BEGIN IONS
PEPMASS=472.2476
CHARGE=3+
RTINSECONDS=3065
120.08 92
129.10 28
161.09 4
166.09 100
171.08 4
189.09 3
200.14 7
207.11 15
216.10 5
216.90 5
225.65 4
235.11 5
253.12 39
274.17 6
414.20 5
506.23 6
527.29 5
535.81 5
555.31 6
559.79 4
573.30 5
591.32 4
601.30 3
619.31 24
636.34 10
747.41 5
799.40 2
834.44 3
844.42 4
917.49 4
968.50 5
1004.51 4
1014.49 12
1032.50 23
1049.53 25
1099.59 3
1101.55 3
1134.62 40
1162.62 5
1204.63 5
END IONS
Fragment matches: 166.09 = y1 +F | 253.12 = y2 +S | 506.23 = b4 | 619.31 = b5 +L | 747.41 = b6 +K | 834.44 = b7 +S | 1049.53 = b9 +TN | 1162.62 = b10 +I | 235.11 = y2-H2O | 555.31 = b5-CH4SO | 601.30 = b5-H2O | 917.49 = b8-H2O | 1032.50 = b9-NH3 | 573.30 = b10-NH3++ | 591.32 = a5 | 1134.62 = a10 | 161.09 = int ST-CO | 171.08 = int ST-H2O | 189.09 = int ST | 216.10 = int TN | 120.08 = imm. F
Likeliest peptide: KTM(ox)ELKSTNISF
Assignment confidence: confident
Mods: oxidation on M3
Elemental formula: C61H103N15O21S
Precursor mass error: +2.5 ppm
Cleavages seen: 7 of 11
Protein match: PRELI domain containing protein 3B (PRELID3B, Q9Y3B1)
Neutral mass: 1413.721 Da

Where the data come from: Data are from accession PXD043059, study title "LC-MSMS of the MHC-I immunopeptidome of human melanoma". Sampled organism(s): Homo sapiens. Experimental condition: extract: MHC class I immunoprecipitated peptides. Protease: none. Mass spectrometer: orbitrap.